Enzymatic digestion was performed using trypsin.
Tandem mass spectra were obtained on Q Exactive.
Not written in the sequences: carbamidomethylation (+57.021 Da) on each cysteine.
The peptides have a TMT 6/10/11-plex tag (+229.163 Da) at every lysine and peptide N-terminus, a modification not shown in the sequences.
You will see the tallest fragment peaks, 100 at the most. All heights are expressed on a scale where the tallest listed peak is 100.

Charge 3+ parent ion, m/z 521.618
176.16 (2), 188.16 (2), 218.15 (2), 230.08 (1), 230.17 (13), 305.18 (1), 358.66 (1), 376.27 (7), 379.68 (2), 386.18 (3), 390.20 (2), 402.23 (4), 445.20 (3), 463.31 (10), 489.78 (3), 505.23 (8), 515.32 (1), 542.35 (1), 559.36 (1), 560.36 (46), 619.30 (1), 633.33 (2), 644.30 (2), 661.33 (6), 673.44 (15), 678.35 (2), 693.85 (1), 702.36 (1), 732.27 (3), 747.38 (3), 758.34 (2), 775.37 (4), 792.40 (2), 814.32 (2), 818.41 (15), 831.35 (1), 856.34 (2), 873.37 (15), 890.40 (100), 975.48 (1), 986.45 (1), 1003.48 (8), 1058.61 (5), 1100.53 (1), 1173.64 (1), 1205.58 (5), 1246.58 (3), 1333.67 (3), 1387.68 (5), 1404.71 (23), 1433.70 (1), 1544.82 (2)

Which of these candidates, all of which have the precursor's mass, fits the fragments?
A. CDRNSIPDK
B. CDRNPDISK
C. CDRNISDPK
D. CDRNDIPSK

D; CDRNDIPSK. Count of matched b and y ions: 8 for A, 9 for B, 8 for C and 13 for D.

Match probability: 0.99
Peak annotations: internal ND (230.08); tag ion (230.17); y1 (376.27); b4-NH3(2+) (379.68); internal DRN (386.18); b1 (390.20); y2 (463.31); b2 (505.23); y3-H2O (542.35); y3 (560.36); a3 (633.33); b3-NH3 (644.30); b3 (661.33); y4 (673.44); a4 (747.38); b4-NH3 (758.34); b4 (775.37); b5-NH3 (873.37); b5 (890.40); a6 (975.48); b6-NH3 (986.45); b6 (1003.48); y7 (1058.61); b7 (1100.53); y8 (1173.64)